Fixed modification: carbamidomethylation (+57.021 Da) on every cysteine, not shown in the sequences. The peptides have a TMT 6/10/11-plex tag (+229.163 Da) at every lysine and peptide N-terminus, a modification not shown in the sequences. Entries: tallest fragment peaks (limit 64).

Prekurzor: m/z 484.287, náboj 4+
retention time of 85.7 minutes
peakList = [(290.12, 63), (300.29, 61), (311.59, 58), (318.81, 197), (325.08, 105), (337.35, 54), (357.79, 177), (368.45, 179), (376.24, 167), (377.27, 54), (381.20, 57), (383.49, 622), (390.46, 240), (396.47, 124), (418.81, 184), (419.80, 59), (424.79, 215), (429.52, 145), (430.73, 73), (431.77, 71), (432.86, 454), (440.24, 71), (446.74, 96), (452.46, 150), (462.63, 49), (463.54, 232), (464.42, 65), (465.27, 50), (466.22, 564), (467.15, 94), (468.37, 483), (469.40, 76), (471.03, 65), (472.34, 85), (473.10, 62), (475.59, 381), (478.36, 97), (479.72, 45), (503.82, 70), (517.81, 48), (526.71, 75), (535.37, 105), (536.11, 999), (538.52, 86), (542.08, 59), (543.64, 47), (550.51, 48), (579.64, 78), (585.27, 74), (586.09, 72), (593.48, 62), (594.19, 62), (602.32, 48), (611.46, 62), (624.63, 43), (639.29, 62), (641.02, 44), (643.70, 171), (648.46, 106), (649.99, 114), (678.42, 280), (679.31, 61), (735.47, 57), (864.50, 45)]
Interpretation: VHLGEVPIM[Oxidation]LHSK
Confidence: 99%
Elemental formula: C82[13C]8H150N20[15N]2O22S; Bond coverage: 7 of 12; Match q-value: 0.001; Source protein: DNA-directed RNA polymerase subunit beta (PAPYR_7509, A0ABQ8UHD9); Location: 149-161; Protein's organism: Paratrimastix pyriformis; Observed mass: 1933.119 Da; Order taken from the database: V1-H2, P7-M9, L10-S12
Labelled peaks: 376.24 = y1, 649.99 = y9 2+, 678.42 = y10 2+, 466.22 = b2, 318.81 = b4 2+, 383.49 = b5 2+, 864.50 = b6, 432.86 = b6 2+, 611.46 = b9 2+, 478.36 = y6-H2O 2+, 472.34 = b7-H2O 2+, 536.11 = y7 2+ or y12 3+, 377.27 = y1 13C, 467.15 = b2 13C

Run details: Sample origin: Paratrimastix pyriformis. Digestion: trypsin. The instrument was Orbitrap Fusion, and the fragmentation method was CID. The fragment scans are low resolution (about ±0.5 m/z).